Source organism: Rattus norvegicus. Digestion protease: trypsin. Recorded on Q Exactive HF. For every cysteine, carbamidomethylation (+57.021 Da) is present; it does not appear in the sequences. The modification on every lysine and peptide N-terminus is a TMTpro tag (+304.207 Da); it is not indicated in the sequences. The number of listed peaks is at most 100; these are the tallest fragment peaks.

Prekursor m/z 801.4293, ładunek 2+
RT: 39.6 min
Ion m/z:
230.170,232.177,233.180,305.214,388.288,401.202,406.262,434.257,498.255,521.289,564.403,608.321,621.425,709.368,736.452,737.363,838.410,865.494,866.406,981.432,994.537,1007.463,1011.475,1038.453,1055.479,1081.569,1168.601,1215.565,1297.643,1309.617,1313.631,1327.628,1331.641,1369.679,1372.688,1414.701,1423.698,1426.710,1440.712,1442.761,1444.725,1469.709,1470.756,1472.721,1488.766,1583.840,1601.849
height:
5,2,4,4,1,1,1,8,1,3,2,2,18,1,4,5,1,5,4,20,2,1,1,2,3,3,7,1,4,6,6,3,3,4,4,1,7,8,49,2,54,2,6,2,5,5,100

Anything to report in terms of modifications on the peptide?
Yes, it bears deamidation on N6.

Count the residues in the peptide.
The peptide has 9 residues.

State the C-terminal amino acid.
Leucine or isoleucine, symbol L/I.

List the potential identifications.
ESSEEN[+0.9840]GKL
ID confidence: 0.99

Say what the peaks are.
ion	m/z
whole tag	305.214
a(1)	406.262
b(1)	434.257
b(2)	521.289
y(2)	564.403
b(3)	608.321
y(3)	621.425
a(4)	709.368
y(4)	736.452
b(4)	737.363
a(5)	838.410
y(5)	865.494
b(5)	866.406
b(6)	981.432
y(6)	994.537
b(7)	1038.453
y(7)	1081.569
y(8)	1168.601
a(8)	1442.761
b(8)	1470.756
p	1601.849

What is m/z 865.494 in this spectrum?
m/z 865.494: y(5), the last 5 residues (ENGKL), charge 1+.